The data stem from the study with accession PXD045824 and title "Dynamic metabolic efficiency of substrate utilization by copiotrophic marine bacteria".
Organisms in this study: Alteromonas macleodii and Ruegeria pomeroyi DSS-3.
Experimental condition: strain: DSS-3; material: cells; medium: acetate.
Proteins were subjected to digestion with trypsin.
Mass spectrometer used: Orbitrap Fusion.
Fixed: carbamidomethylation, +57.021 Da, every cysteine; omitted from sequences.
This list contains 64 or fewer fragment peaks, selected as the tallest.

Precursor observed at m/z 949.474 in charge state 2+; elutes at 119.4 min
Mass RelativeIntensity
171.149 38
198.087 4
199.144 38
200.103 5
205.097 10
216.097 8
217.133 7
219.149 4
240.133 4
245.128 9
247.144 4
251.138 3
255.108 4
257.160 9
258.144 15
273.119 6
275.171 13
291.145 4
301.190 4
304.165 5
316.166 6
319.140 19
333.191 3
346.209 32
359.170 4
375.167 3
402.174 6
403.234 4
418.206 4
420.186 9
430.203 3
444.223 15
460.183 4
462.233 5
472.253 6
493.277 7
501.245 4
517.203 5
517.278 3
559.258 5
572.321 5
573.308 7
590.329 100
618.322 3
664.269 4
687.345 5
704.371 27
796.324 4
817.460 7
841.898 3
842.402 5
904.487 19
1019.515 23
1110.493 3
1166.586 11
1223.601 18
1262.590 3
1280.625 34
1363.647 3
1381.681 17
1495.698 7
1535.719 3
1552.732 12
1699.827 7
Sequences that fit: {"VVFGNTGGFDSLNPFAQK": "99%"}
Modifications: none
Share of listed intensity explained: 89%
Backbone bonds with an ion: 15 of 17
Neutral mass: 1896.933 Da
Residues whose order the peaks leave open: Q17-K18
Labelled peaks:
  590.329 y5
  171.149 a2
  199.144 b2
  1280.625 y12
  346.209 b3
  704.371 y6
  1019.515 y9
  904.487 y8
  319.140 int. FGN
  1223.601 y11
  1381.681 y13
  258.144 y2-NH3
  444.223 int. PFAQ
  275.171 y2
  1552.732 b15
  1166.586 y10
  205.097 int. FG
  257.160 y2-H2O
  420.186 int. FGNT
  245.128 int. PF
  216.097 int. NT
  817.460 y7
  217.133 int. PF-CO
  493.277 y4
  573.308 y5-NH3
  1699.827 y16
  1495.698 y14
  472.253 int. LNPF
  273.119 int. GNT
  316.166 int. PFA
  687.345 y6-NH3
  200.103 int. AQ
  842.402 y16-NH3²⁺ 13C
  304.165 int. VFG
  359.170 int. NPF
  247.144 int. VF
  403.234 b4
  418.206 int. VFGN
  198.087 int. NT-H2O
  255.108 int. GNT-H2O
  219.149 int. VF-CO
  841.898 y16-NH3²⁺
  1535.719 b15-NH3
  1363.647 y13-H2O
  517.278 b5
  618.322 b6